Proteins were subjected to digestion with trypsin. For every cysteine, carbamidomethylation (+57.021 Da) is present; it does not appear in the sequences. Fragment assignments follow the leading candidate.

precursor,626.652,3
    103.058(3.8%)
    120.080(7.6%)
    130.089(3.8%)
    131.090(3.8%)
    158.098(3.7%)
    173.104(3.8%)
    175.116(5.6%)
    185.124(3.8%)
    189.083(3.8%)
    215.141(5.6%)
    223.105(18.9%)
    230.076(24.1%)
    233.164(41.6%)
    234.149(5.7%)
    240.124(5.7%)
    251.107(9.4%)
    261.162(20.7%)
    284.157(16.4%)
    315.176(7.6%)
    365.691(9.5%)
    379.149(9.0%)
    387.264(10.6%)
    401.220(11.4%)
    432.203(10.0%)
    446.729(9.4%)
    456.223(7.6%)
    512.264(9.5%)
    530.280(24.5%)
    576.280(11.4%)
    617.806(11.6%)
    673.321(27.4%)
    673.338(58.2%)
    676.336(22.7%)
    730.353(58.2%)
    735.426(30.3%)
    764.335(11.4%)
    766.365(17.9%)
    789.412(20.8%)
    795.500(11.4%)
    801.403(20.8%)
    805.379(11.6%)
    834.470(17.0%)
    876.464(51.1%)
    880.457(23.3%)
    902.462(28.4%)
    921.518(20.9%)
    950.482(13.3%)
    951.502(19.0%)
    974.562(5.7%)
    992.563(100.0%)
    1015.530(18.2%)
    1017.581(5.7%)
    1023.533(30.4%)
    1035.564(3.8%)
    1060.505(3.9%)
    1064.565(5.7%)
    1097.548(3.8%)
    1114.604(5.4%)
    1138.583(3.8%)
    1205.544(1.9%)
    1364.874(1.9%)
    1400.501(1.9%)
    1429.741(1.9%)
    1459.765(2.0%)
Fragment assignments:
ion	m/z
y1-NH3	158.10
y1	175.12
a2	223.11
b2	251.11
y6 2+	365.69
b3	379.15
b4-H2O	432.20
y4	576.28
y5	673.34
y6	730.35
b7	764.34
y7	801.40
y8	902.46
y9	1015.53
b10-NH3	1060.51
y10-NH3	1097.55
y10	1114.60
Assignment: SYQANSLVITAGPWTNR [confident, 99%]
Cleavages seen: 10 of 16
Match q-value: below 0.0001
Measured neutral mass: 1876.934 Da
Residues whose order the peaks leave open: S1-Y2, A4-L7, W14-N16